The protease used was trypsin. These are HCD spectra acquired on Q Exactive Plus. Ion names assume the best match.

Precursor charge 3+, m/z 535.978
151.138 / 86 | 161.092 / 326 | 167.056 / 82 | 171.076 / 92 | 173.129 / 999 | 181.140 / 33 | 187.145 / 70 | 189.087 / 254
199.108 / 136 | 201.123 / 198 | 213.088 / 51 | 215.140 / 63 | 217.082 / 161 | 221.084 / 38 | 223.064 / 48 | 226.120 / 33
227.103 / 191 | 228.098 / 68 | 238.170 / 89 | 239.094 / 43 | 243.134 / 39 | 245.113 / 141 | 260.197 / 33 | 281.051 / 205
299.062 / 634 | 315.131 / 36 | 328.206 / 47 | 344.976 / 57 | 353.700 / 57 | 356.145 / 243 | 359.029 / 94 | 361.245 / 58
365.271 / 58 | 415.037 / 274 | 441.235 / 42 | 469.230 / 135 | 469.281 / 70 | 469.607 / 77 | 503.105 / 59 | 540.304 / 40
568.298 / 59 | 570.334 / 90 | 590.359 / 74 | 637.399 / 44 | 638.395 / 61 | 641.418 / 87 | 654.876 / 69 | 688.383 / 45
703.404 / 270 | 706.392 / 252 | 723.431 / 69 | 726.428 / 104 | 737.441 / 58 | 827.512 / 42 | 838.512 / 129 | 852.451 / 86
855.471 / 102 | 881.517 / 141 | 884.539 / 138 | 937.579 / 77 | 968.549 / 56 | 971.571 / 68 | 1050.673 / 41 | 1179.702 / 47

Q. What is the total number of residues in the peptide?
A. 14 amino acid residues.

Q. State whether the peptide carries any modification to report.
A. Yes. On the peptide: a SILAC label on K8 and a SILAC label on K14.

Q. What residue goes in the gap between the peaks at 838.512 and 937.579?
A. Peak-to-peak difference 99.067; matches valine (V), residue mass 99.068.

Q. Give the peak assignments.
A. a2 = 173.129; y12^2 = 703.404; y6 = 706.392; int. PEE = 356.145; b2 = 201.123; int. PEEL = 469.230; y7 = 838.512; y2 = 238.170; y1 = 151.138; y8 = 937.579; y10^2 = 590.359; y11^2 = 654.876; int. PEELV = 568.298; y6^2 = 353.700; y10 = 1179.702; y6-H2O = 688.383; y9 = 1050.673

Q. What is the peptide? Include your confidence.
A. TVPEELVK(+4)PEELSK(+4) (secure, 99%)

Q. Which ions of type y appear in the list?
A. y1, y2, y6, y7, y8, y9, y10, y11 and y12.

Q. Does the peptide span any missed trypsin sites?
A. No, none.

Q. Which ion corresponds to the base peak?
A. At m/z 173.129 the ion is a2, which denotes the first 2 residues (TV), charge 1+, minus CO.

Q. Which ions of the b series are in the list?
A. b2.